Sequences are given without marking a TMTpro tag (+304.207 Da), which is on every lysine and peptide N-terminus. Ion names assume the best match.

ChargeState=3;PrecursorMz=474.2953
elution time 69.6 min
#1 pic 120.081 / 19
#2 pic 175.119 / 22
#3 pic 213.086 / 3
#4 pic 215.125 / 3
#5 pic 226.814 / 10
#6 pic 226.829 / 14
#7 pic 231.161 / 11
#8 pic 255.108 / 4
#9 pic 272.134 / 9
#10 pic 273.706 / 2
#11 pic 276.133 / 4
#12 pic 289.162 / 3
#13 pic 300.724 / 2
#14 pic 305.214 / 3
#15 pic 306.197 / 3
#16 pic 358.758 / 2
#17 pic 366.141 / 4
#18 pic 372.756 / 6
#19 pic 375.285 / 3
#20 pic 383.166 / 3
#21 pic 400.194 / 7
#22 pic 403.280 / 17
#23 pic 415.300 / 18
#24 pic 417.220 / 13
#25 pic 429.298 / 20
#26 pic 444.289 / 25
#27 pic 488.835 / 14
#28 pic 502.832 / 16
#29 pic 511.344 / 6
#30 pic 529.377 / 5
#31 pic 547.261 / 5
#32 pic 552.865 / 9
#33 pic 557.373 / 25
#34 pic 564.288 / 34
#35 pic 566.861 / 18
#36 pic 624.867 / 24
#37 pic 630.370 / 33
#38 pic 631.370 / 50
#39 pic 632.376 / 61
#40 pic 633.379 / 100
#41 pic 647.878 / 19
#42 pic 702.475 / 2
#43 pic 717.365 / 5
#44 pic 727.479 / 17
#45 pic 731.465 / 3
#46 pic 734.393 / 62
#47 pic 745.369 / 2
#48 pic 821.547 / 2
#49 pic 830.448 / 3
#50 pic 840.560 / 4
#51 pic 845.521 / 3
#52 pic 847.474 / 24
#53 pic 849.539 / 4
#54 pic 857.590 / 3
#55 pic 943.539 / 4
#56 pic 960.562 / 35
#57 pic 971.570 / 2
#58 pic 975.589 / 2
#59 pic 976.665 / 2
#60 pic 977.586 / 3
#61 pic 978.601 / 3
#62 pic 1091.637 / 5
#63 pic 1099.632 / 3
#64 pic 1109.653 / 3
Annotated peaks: 120.08 -> immonium F | 175.12 -> y1 | 231.16 -> b1²⁺ | 272.13 -> y2-NH3 | 276.13 -> int. FQ | 289.16 -> y2 | 305.21 -> intact tag | 372.76 -> b4²⁺ | 400.19 -> y3-NH3 | 417.22 -> y3 | 429.30 -> b5²⁺ | 502.83 -> b6²⁺ | 547.26 -> y4-NH3 | 557.37 -> b2-NH3 | 564.29 -> y4 | 566.86 -> b7²⁺ | 717.37 -> y6-NH3 | 727.48 -> b4-NH3 | 734.39 -> y6 | 830.45 -> y7-NH3 | 840.56 -> b5-NH3 | 847.47 -> y7 | 857.59 -> b5 | 943.54 -> y8-NH3 | 960.56 -> y8
Ranked matches:
1. RLLGLFQNR (99%)
Calculated monoisotopic mass: 1419.8635 Da | Precursor neutral mass: 1419.864 Da | Residues the ladder does not order: none

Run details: Protease: trypsin. The instrument in this experiment was Orbitrap Fusion Lumos.